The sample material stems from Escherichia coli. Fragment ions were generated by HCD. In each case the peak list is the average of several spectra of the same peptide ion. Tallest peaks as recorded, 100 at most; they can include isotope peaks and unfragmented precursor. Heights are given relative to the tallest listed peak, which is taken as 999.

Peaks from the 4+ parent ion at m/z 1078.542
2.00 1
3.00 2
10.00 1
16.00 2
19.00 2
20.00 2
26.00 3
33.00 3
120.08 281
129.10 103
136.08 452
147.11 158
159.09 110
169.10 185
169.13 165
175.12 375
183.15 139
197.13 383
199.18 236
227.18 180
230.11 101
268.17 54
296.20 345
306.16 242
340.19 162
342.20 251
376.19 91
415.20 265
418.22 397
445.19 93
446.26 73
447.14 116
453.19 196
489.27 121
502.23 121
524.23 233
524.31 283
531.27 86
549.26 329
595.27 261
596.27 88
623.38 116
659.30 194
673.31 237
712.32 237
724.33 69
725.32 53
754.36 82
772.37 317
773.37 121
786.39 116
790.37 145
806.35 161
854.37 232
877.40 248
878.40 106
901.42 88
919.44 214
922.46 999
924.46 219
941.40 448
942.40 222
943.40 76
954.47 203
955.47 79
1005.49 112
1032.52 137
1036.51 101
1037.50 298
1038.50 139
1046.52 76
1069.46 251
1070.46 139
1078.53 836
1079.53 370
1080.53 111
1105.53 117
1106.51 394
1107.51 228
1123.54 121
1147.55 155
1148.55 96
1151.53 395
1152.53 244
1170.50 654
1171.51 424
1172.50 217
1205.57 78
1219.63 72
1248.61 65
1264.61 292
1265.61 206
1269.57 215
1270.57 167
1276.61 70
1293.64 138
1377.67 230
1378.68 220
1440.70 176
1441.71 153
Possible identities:
1) LSLYTAC(cam)GGISPAYTLPVVLDVGTNN(deam)QQLLNDPLYMGWR - uncertain
2) LSLYTAC(cam)GGISPAYTLPVVLDVGTN(deam)NQQLLNDPLYMGWR - uncertain
The peaks do not settle the modification site.
From protein: NAD-dependent malic enzyme (maeA, P26616) | Location: 176-214 | Protein's organism: Escherichia coli
Annotation, assuming the first: 136.08 -> immonium Y, 159.09 -> immonium W, 175.12 -> y1, 296.20 -> b3-H2O, 418.22 -> y3, 524.31 -> int PVVLD, 549.26 -> y4, 623.38 -> int PVVLDV, 712.32 -> y5, 922.46 -> y7, 1036.51 -> b10, 1037.50 -> y8, 1038.50 -> y8+i, 1105.53 -> b11-H2O, 1123.54 -> b11, 1151.53 -> y9, 1152.53 -> y9+i, 1264.61 -> y10, 1265.61 -> y10+i